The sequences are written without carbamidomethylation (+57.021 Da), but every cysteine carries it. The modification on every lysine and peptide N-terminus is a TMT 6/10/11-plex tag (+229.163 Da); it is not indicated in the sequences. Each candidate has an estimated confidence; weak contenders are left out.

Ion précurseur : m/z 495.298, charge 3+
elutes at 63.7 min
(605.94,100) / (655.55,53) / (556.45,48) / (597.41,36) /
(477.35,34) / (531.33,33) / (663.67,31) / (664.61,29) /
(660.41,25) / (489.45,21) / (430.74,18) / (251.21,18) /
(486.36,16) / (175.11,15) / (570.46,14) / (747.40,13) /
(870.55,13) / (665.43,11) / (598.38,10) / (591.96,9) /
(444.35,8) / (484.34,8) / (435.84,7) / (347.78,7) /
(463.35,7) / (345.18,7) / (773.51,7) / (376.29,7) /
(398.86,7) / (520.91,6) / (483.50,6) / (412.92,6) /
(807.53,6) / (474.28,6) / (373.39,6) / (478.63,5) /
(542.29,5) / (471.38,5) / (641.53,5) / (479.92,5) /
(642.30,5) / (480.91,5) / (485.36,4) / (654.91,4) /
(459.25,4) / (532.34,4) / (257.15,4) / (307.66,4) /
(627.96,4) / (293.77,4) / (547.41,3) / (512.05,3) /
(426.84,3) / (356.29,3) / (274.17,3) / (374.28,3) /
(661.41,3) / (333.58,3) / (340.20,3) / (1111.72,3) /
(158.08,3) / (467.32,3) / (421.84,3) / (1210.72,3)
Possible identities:
1) DRLPLESAVVR | 0.99
Modified residues: only the fixed ones
Molecular formula: C62[13C]4H115N18[15N]O19
Calculated monoisotopic mass: 1482.8721 Da
Share of listed intensity explained: 60%
Protein: DNA excision repair protein ERCC-5 (ERCC5, P28715)
Neutral mass: 1482.872 Da
Order taken from the database: none
Labelled peaks:
158.08,y1-NH3+
175.11,y1+
251.21,b2++
274.17,y2+
345.18,b1+
373.39,y3+
412.92,b5++
435.84,y8++
444.35,y4+
477.35,b6++
484.34,b2-NH3+
489.45,precursor-H2O+++
520.91,b7++
531.33,y5+
532.34,y5+ M+1
556.45,b8++
570.46,y10++
605.94,b9++
655.55,b10++
660.41,y6+
661.41,y6+ M+1
773.51,y7+
807.53,b5-NH3+
870.55,y8+
1111.72,b8+
1210.72,b9+

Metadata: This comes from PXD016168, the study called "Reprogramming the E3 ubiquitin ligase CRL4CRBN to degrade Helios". The sample was obtained from Homo sapiens. Experimental condition: run type: fraction series; strain: Jurkat; material: cells; health: T-cell acute lymphoblastic leukemia cell line; time: 4 hours; tmt channels: vehicle (DMSO) x3, ALV1 1 µM, ALV2 1 µM; fraction: 22. Digest: trypsin. Which instrument and fragmentation? Orbitrap Fusion Lumos and CID. Fragments were measured at unit resolution, so match them within 0.5 m/z.